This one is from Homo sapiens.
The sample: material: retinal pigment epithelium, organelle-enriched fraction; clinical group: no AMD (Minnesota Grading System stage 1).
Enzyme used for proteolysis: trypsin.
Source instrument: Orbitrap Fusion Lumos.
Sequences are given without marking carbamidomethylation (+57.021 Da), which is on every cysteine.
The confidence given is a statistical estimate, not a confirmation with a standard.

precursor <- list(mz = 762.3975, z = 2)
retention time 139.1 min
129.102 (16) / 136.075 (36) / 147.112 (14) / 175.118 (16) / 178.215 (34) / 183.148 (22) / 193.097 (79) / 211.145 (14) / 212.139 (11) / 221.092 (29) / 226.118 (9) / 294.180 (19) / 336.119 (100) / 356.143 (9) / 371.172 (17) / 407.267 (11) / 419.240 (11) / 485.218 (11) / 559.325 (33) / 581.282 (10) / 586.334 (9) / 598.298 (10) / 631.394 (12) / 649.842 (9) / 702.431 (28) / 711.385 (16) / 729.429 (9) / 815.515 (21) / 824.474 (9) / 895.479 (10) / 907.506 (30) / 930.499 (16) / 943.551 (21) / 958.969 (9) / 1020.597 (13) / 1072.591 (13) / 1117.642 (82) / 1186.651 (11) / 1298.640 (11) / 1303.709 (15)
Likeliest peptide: GYDAPLCNLLLFK
Est. probability: 99%
PTMs: only the fixed ones; Elemental formula: C71H110N16O19S; Bond coverage: 8 of 12; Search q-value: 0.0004; From protein: Long-chain-fatty-acid--CoA ligase 4 (ACSL4, O60488); Taxon: Homo sapiens; Precursor neutral mass: 1522.780 Da; Residues whose order the peaks leave open: G1-Y2, C7-L10
What each peak is: 129.102 -> y1-H2O, 136.075 -> imm. Y, 147.112 -> y1, 183.148 -> internal-PL-CO, 193.097 -> a2, 211.145 -> internal-PL, 221.092 -> b2, 294.180 -> y2, 336.119 -> b3, 371.172 -> internal-PLC, 407.267 -> y3, 485.218 -> internal-PLCN, 559.325 -> y9^2, 586.334 -> y10-NH3^2, 598.298 -> internal-PLCNL, 711.385 -> internal-PLCNLL, 907.506 -> y7, 1020.597 -> y8, 1117.642 -> y9, 1303.709 -> y11